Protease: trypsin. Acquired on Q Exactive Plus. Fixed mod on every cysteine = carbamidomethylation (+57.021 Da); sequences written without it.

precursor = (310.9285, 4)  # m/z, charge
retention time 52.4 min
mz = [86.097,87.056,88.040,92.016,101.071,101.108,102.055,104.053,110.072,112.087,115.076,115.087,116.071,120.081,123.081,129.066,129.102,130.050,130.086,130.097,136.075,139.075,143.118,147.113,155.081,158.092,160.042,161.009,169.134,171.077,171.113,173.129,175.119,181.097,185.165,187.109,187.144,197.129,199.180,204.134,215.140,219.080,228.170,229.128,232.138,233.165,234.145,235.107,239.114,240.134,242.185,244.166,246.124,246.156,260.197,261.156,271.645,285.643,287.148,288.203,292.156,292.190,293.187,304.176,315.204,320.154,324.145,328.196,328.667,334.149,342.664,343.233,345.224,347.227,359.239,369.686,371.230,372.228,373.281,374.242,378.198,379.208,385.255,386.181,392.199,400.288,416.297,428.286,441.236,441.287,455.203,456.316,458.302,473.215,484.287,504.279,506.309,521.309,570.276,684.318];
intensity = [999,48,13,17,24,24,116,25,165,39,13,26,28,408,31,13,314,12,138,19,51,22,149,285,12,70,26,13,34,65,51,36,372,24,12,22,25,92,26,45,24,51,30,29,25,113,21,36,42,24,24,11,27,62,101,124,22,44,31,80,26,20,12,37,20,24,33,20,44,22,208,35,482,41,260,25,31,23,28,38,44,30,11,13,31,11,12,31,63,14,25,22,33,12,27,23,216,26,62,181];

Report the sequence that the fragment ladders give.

At charge 4+, a precursor m/z of 310.9285 gives a neutral mass of 1239.685 Da.

Reading the y ions from the C-terminus, with water plus a proton (19.018) as the start:
y1 175.119: +156.101 = R
y2 288.203: +113.084 = L/I
y3 345.224: +57.021 = G
From the final y ion to the whole peptide (MH+): 895.47 = residues left unassigned

b ladder, read from the N-terminal end, beginning with a proton (1.007):
b2 304.176: +303.169 = a gap that could be F + R
b3 441.236: +137.060 = H
b4 570.276: +129.040 = E
b5 684.318: +114.042 = N

From b 684.318, y 345.224 and the neutral mass: 212.16 = a gap that could be L/I + V

These steps get as far as {303.169}HEN{212.16}GLR, leaving the gaps open. Leu and Ile weigh the same, so both are written L.

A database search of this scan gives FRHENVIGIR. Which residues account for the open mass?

FR accounts for the 303.169 gap (calc. 303.170).
VI accounts for the 212.16 gap (calc. 212.152).
The whole peptide comes to 1239.684 Da, against 1239.685 measured.

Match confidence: 0.99
Peaks accounted for: [(86.097, "imm L/I"), (87.056, "imm N"), (102.055, "imm E"), (110.072, "imm H"), (112.087, "imm R-NH3"), (120.081, "imm F"), (143.118, "int IG-CO"), (158.092, "y1-NH3"), (171.113, "int IG"), (175.119, "y1"), (285.643, "b4++"), (287.148, "b2-NH3"), (288.203, "y2"), (304.176, "b2"), (328.196, "y3-NH3"), (334.149, "b5-NH3++"), (342.664, "b5++"), (345.224, "y3"), (392.199, "b6++"), (441.236, "b3"), (570.276, "b4"), (684.318, "b5")]